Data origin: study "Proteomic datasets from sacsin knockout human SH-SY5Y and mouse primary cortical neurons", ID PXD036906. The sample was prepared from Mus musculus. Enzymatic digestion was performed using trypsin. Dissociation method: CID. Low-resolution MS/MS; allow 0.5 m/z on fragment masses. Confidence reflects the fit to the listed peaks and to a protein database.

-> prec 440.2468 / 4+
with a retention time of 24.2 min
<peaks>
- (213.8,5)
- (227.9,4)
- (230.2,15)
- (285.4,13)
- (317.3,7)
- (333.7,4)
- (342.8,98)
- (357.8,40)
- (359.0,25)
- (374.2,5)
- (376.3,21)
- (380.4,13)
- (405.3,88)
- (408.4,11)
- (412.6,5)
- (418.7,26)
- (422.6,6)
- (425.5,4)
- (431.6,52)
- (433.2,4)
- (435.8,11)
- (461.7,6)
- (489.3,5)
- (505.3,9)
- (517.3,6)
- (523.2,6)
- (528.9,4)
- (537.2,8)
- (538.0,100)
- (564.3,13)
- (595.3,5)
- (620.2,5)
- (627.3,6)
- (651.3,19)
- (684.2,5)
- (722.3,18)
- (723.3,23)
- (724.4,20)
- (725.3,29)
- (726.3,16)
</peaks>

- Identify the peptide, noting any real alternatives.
  1. (+229.16)-SHDDPK(+229.16)DEK(+229.16) | confident, 99%

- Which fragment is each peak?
  285.4 is b3 2+; 317.3 is b1; 342.8 is b4 2+; 376.3 is y1; 380.4 is b6 3+; 418.7 is b7 3+; 489.3 is y4 2+; 505.3 is y2; 538.0 is y5 2+; 595.3 is y6 2+; 620.2 is y3; 627.3 is b7 2+; 684.2 is b4

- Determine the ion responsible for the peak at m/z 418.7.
  mz=418.7; ion=b7 3+; description=the first 7 residues (SHDDPKD), charge 3+

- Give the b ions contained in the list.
  b1, b3, b4, b6 and b7.

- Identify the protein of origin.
  tRNA (guanine-N(7)-)-methyltransferase (Mettl1, Q9Z120), residues 56 to 64.